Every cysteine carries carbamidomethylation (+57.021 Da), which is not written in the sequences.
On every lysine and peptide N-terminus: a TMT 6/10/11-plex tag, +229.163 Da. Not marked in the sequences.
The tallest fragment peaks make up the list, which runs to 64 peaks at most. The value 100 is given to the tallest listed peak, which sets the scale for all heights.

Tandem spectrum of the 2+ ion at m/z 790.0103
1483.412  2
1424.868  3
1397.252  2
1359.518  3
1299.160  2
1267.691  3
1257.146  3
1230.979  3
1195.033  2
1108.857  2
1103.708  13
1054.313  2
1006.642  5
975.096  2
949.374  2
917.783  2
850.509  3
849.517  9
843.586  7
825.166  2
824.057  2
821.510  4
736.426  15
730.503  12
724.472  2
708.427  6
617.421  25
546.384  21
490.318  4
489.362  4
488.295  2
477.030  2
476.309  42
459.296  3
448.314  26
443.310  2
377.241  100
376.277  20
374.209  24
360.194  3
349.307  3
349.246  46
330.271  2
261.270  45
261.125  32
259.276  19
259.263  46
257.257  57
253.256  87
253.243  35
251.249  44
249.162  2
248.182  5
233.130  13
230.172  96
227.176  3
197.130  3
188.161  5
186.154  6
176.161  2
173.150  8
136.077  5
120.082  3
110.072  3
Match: FVPYLIAGIK
Estimated confidence: high, 99%
Modified residues: only the fixed ones | Formula: C73[13C]8H129N13[15N]2O16 | Calculated mass: 1577.9951 Da | Mass error: +6.9 ppm | Bond coverage: 8 of 9 | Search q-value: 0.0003 | Source protein: IMP dehydrogenase (MGAL_10B030370, A0A8B6DU64) | Residues: 154-163 | Taxon: Mytilus galloprovincialis | Precursor neutral mass: 1578.006 Da | Order not shown by the fragments: P3-Y4
Identified fragments:
  120.082 imm. F
  136.077 imm. Y
  230.172 cleaved tag
  349.246 a1
  360.194 VPY internal
  374.209 PYL internal
  376.277 y1
  377.241 b1
  448.314 a2
  476.309 b2
  489.362 y2
  546.384 y3
  617.421 y4
  708.427 a4
  730.503 y5
  736.426 b4
  821.510 a5
  843.586 y6
  849.517 b5
  1103.708 y8

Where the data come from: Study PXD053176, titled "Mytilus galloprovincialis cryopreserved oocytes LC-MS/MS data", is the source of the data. The origin of the sample is Mytilus galloprovincialis. Peptides were produced with trypsin as the protease. Measurements were performed with LTQ Orbitrap Elite as the instrument.